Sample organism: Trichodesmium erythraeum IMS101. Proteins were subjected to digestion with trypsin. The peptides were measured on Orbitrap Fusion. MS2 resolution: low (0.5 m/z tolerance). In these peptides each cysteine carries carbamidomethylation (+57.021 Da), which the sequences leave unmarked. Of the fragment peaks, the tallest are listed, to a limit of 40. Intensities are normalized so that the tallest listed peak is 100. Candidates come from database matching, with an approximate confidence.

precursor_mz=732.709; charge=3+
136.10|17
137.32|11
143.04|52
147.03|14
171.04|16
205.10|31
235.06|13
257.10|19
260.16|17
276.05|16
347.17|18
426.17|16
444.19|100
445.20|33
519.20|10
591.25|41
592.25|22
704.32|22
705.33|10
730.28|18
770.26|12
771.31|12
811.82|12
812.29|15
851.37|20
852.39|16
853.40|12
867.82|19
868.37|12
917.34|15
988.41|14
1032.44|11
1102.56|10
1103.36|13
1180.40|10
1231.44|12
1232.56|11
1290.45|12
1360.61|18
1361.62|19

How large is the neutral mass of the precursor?
Mass (neutral) 2195.105 Da, computed as (m/z − 1.00728) × 3.

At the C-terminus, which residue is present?
Lysine, K.

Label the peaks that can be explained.
- 136.10: imm. Y
- 143.04: a2
- 147.03: y1
- 171.04: b2
- 260.16: y2
- 347.17: y3
- 426.17: y4-H2O or y7++
- 444.19: y4
- 445.20: y4 isotope
- 591.25: y5
- 704.32: y6
- 705.33: y6 isotope
- 730.28: y12++
- 812.29: y13++
- 851.37: y7
- 868.37: b15-NH3++ or b15-H2O++
- 988.41: y8
- 1102.56: y9
- 1231.44: y10
- 1232.56: y10 isotope
- 1360.61: y11
- 1361.62: y11 isotope

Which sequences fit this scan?
1) GLFGAQYVEENHFLFPSLK: 99%